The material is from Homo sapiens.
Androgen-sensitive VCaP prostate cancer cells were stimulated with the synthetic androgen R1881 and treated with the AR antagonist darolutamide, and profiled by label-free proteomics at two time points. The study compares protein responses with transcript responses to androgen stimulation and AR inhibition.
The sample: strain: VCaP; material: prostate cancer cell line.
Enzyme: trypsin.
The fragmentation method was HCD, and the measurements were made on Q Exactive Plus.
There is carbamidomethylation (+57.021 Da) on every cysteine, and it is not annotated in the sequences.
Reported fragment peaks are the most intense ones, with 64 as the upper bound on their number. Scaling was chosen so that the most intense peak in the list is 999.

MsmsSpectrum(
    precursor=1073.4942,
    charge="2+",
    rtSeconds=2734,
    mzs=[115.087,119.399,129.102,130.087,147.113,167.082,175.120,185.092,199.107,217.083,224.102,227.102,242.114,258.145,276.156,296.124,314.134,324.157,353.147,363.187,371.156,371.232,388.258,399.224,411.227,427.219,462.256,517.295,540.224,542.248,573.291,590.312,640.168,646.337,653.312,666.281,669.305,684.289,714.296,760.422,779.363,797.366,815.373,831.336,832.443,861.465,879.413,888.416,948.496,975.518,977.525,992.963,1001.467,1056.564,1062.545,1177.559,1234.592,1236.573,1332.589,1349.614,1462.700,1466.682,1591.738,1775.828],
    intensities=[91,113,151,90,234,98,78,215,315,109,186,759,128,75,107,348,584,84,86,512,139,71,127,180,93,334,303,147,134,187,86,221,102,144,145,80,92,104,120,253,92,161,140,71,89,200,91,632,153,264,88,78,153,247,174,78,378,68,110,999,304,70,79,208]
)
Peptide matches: {"GSPEPSEIN(deam)GDNSTGLQVSEK": "almost certain, 99%"}
Modifications: deamidation on N9
Elemental formula: C87H140N24O39
Cleavages seen: 17 of 20
Observed mass: 2144.974 Da
Stretches of unproven order: G1-S2, P5-S6, G15-L16
Ions assigned: 1349.614 y13+, 227.102 int PE, 888.416 y17++, 314.134 int SPE, 363.187 y3+, 1234.592 y12+, 296.124 int SPE-H2O, 427.219 int PSEI, 199.107 int PE-CO, 1462.700 y14+, 462.256 y4+, 760.422 y7+, 147.113 y1+, 590.312 y5+, 185.092 int SP, 1775.828 y17+, 861.465 y8+, 542.248 int PSEIN(deam), 224.102 b3-H2O+, 1062.545 y10+, 797.366 b8+, 948.496 y9+, 1001.467 y19++, 129.102 y1-H2O+, 653.312 int PEPSEI, 371.156 b4+, 242.114 b3+, 1332.589 y13-NH3+, 217.083 int SE, 276.156 y2+, 684.289 b7+, 167.082 int SP-H2O, 779.363 b8-H2O+, 879.413 y17-H2O++, 130.087 y1-NH3+, 353.147 b4-H2O+, 573.291 y5-NH3+, 324.157 int PEP, 666.281 b7-H2O+, 1591.738 y15+, 992.963 y19-NH3++, 1177.559 y11+, 258.145 y2-H2O+